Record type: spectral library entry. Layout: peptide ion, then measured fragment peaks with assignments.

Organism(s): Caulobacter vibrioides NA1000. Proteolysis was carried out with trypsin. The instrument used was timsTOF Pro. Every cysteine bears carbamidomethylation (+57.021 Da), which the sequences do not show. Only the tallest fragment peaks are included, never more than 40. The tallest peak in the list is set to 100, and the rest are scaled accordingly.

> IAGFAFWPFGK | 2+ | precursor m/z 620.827
265.128 13
273.153 13
276.130 29
338.193 13
365.144 18
381.204 18
397.625 16
404.207 14
416.244 19
435.151 13
448.255 100 y4+
459.200 14
467.247 15
474.180 16
486.298 14
499.234 13
507.241 14
523.280 17
528.765 15 y9++
550.917 18
563.289 13
599.277 14
602.235 15
612.299 13
618.273 13
634.344 68
755.913 16
782.402 19
836.392 15
842.490 13
846.403 20
852.407 18
852.441 33 y7+
905.551 27
917.448 20
951.501 16
1057.531 78
1127.570 54 y10+
1128.518 16
1239.725 67
Estimated probability: 0.99

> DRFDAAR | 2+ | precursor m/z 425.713
251.143 7
255.111 8 b2-NH3+
315.651 7
317.195 10 y3+
340.171 9
341.182 8
341.217 41
347.211 8
349.143 7
361.196 37
368.197 45 y6++
369.171 9
376.192 17
379.204 16
380.706 10
384.206 7
389.735 10
394.096 7
419.203 26 b3+
429.245 7
462.249 10
464.155 15
472.236 11
483.214 13
492.148 14
534.227 30 b4+
535.251 20
579.287 45 y5+
585.259 9
605.268 25 b5+
614.307 9
642.314 7
644.349 10
648.315 26
658.265 7
707.368 34
734.361 9
735.387 43 y6+
751.382 31
850.418 100 prec+
Estimated probability: 0.98

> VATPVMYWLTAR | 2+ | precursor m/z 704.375
272.162 14 b3+
280.162 6
286.139 22
350.152 7
394.178 6 int. VMY
397.252 6
399.224 6
441.271 7
457.230 8
460.284 6 y4+
491.228 8 int. PVMY
500.263 7
529.276 14
566.277 6
568.795 63 y9++
613.309 10
646.365 65 y5+
742.901 8
770.408 22
791.876 7
809.429 10 y6+
810.444 7
827.071 7
854.440 7
855.959 26
871.469 15
912.989 8
924.492 7
938.794 13
940.460 41 y7+
941.493 7
1039.534 7 y8+
1136.584 100
1136.588 23 y9+
1141.585 20
1219.628 19 y10-H2O+
1238.643 26
1292.683 7
1383.718 24
1389.740 24
Estimated probability: 0.99

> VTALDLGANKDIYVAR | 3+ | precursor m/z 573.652
254.148 4 b3-H2O+
286.138 3 int. DLG
300.154 9 int. ALD
345.220 3
355.194 3
383.191 3
401.204 9 int. TALD
412.183 3
413.245 3
425.241 3
501.278 3
508.289 17 y4+
513.277 4
514.287 3
598.311 3
621.373 20 y5+
695.327 3
705.436 3
736.400 21 y6+
751.410 5 y14-NH3++
815.935 5
864.486 11 y7+
978.539 7 y8+
1011.537 4
1049.584 3 y9+
1050.580 6
1081.572 3
1106.593 34 y10+
1219.681 36 y11+
1317.683 3 y12-NH3+
1333.713 3
1334.704 56 y12+
1429.774 3 y13-H2O+
1447.794 45 y13+
1500.817 6 y14-H2O+
1518.828 100 y14+
1601.855 13 y15-H2O+
1619.873 72 y15+
1700.944 6
1718.959 4
Estimated probability: 0.99